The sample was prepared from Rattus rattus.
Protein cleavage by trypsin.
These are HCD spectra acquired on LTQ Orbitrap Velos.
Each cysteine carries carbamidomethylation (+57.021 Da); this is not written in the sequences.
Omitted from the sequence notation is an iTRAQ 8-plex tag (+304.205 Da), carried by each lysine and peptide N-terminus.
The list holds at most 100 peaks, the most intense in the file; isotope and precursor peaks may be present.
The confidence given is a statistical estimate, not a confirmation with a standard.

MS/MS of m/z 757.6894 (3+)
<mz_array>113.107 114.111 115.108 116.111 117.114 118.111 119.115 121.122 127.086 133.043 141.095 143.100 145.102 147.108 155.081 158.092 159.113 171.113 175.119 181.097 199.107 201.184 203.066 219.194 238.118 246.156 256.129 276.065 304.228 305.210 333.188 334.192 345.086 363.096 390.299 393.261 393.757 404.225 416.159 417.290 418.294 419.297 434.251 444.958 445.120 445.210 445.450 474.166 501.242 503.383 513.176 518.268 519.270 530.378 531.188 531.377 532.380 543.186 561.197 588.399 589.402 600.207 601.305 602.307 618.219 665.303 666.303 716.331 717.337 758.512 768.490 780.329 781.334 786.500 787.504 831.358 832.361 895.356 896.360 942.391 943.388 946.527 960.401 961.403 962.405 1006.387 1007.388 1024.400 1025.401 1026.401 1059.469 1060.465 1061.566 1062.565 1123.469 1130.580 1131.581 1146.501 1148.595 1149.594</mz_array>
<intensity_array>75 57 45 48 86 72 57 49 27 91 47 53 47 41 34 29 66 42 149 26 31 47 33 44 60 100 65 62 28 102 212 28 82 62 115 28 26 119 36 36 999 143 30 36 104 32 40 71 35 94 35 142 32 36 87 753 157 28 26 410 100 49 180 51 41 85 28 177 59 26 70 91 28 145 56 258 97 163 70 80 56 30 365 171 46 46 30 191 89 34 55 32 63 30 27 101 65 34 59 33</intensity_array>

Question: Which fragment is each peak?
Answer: b1+ 418.29; b2+ 531.38; b3+ 588.40; y9-CH4SO+ 960.40; y8-CH4SO+ 831.36; y3+ 333.19; y9+ 1024.40; y6-CH4SO+ 601.31; y7-CH4SO+ 716.33; y9-CH4SO+ M+1 961.40; y8+ 895.36; b2+ M+1 532.38; y1+ 175.12; b5+ 786.50; b1+ M+1 419.30; y5+ 518.27; y4+ 404.23; a1+ 390.30; intact tag 305.21; b8-H2O+ 1130.58; b3+ M+1 589.40; y2+ 246.16; y8-CH4SO+ M+1 832.36; a2+ 503.38; imm(C(cam)) 133.04; y7+ 780.33; y9+ M+1 1025.40; reporter 117.11; y6+ 665.30; int CDS-H2O 345.09; reporter 113.11; reporter 118.11; int PTCD 474.17; b5-H2O+ 768.49; y8+ M+1 896.36; int GPT 256.13; b8-H2O+ M+1 1131.58; b7+ 1061.57; int CD 276.07; int CDS 363.10; int GPT-H2O 238.12; y7-CH4SO+ M+1 717.34; b8+ 1148.60; reporter 114.11; reporter 119.12; b5+ M+1 787.50; y10-CH4SO+ 1059.47; y6-CH4SO+ M+1 602.31; reporter 121.12; reporter 116.11; y9-CH4SO+ M+2 962.41; y9-H2O+ 1006.39; reporter 115.11; int IG 171.11; int GPTC 416.16; y5-NH3+ 501.24; y9+ M+2 1026.40; y11-CH4SO+ 1146.50; int GP 155.08; b8+ M+1 1149.59; int DS 203.07; y5+ M+1 519.27; y10-CH4SO+ M+1 1060.47; int PT 199.11; y9-H2O+ M+1 1007.39; b7+ M+1 1062.57; b6+ 946.53; y1-NH3+ 158.09; y6+ M+1 666.30; y7+ M+1 781.33; y3+ M+1 334.19; int GP-CO 127.09; y10+ 1123.47; int PTCDS 561.20; a5+ 758.51; int PT-H2O 181.10

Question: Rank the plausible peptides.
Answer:
1) LIGPTCDSVEDDM[Oxidation]NASAR (99%)

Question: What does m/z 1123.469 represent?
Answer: Ion: y10+. m/z: 1123.469. Corresponds to the last 10 residues (VEDDMNASAR), charge 1+.